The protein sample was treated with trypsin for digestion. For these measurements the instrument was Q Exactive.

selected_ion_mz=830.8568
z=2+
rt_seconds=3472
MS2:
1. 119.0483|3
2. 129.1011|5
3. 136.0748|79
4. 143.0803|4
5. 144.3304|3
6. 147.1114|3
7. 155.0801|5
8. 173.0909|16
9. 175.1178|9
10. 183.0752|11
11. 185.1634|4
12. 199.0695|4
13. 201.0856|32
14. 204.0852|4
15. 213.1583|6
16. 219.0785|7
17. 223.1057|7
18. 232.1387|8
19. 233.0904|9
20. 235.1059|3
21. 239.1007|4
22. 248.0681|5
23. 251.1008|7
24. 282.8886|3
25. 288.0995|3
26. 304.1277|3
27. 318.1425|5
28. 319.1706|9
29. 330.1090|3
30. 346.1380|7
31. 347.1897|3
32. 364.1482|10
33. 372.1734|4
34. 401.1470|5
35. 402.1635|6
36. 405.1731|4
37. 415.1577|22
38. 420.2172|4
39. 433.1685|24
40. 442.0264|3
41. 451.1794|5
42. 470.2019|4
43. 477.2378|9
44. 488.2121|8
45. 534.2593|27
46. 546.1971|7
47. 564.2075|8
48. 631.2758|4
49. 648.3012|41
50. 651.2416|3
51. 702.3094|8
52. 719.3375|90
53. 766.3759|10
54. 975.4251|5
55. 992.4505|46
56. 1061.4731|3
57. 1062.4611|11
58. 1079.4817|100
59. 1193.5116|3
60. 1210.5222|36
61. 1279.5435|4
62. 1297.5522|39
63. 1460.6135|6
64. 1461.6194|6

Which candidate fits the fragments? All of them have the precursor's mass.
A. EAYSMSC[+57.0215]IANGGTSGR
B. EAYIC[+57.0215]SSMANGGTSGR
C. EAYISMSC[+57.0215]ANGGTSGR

A, sequence EAYSMSC[+57.0215]IANGGTSGR. b and y ions matched to peaks: 16 for A, 12 for B and 12 for C.

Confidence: 0.99
Peak identities:
mz,ion
136.0748,immonium Y
173.0909,a2
175.1178,y1
183.0752,b2-H2O
201.0856,b2
219.0785,internal SM
223.1057,internal YS-CO
232.1387,y2
233.0904,internal YS-H2O
235.1059,internal AY
248.0681,internal SC[+57.0215]
251.1008,internal YS
319.1706,y3
346.1380,b3-H2O
364.1482,b3
420.2172,y4
433.1685,b4-H2O
451.1794,b4
477.2378,y5
488.2121,y10-NH3 2+
534.2593,y6
564.2075,b5-H2O
631.2758,y7-NH3
648.3012,y7
651.2416,b6-H2O
702.3094,y8-NH3
719.3375,y8
975.4251,y10-NH3
992.4505,y10
1061.4731,y11-H2O
1062.4611,y11-NH3
1079.4817,y11
1210.5222,y12
1279.5435,y13-H2O
1297.5522,y13
1460.6135,y14
1461.6194,y14 13C